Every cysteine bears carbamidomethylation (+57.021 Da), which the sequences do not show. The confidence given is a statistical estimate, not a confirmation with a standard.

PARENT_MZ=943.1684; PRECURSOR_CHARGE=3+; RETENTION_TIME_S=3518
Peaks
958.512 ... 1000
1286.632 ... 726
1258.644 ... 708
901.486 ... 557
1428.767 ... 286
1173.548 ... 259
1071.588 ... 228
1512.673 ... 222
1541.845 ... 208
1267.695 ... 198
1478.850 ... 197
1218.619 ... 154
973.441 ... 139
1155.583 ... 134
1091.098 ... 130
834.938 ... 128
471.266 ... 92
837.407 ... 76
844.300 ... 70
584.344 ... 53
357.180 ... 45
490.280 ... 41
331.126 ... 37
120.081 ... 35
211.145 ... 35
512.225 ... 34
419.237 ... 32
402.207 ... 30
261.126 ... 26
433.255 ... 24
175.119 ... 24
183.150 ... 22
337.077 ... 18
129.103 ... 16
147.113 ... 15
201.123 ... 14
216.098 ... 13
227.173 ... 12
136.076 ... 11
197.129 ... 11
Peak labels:
| m/z | ion |
|---|---|
| 175.12 | y1 +R |
| 419.24 | y3 +PF |
| 490.28 | y4 +A |
| 901.49 | y9 |
| 958.51 | y10 +G |
| 1071.59 | y11 +I |
| 1218.62 | y12 +M[+15.9949] |
| 1541.85 | y15 +PII |
| 973.44 | b9 |
| 1173.55 | b11 +LS |
| 1286.63 | b12 +I |
| 402.21 | y3-NH3 |
| 1258.64 | a12 |
| 183.15 | IP-CO internal |
| 197.13 | VP internal |
| 201.12 | LS internal |
| 211.15 | IP internal |
| 216.10 | GTG internal |
| 227.17 | II internal |
| 261.13 | IM[+15.9949] internal |
| 584.34 | PIIM[+15.9949]I internal |
| 120.08 | Imm-F |
Peptide call: GGDFRVPEDLSIPIIM[+15.9949]IGPGTGVAPFR [90%]
Precursor mass error: +3.4 ppm
Explained intensity: 71%
Bonds covered: 10 of 26
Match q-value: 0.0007
Precursor neutral mass: 2826.483 Da

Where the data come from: organism=Polytomella sp. SAG 198.80. Digestion protease: trypsin. The peptides were measured on Q Exactive HF.